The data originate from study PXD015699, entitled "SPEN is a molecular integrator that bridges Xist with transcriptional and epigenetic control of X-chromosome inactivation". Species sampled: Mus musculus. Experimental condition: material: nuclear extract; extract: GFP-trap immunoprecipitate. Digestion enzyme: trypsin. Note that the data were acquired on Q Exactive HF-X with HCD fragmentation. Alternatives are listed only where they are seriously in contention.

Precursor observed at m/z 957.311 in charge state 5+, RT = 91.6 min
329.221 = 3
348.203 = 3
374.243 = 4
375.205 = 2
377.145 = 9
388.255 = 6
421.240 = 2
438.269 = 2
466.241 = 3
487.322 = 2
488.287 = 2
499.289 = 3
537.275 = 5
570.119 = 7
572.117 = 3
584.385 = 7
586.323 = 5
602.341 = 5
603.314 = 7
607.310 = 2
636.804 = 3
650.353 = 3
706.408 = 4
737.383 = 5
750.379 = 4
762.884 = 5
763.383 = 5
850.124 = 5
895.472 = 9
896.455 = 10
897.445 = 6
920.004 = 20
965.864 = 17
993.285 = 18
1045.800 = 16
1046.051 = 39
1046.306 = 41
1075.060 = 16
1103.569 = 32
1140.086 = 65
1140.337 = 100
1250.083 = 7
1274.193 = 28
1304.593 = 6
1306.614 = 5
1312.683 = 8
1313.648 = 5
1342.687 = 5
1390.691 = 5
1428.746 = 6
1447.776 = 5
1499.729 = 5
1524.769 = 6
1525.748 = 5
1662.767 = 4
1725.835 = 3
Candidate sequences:
1) LLFNDPDLREVWLNYPLHPLQLQEPNTDRQLIETSPVLQK - very likely, 90%
PTMs: none
Theoretical neutral mass: 4781.5181 Da
Explained intensity: 18%
Neutral mass: 4781.519 Da
Order taken from the database: L1-F3, P6-E10, W12-Y15, P16-L17, P19-E24, P25-D28, R29-S35, L38-K40
Labelled peaks: {"y22++": 1274.193, "y16++": 920.004, "y23+++": 895.472, "b11": 1312.683, "b5": 603.314, "y5": 584.385, "y3": 388.255, "y25++": 1447.776, "y12++": 706.408, "b3": 374.243, "y9-NH3++": 499.289, "b10++": 607.310, "y4": 487.322, "b4": 488.287}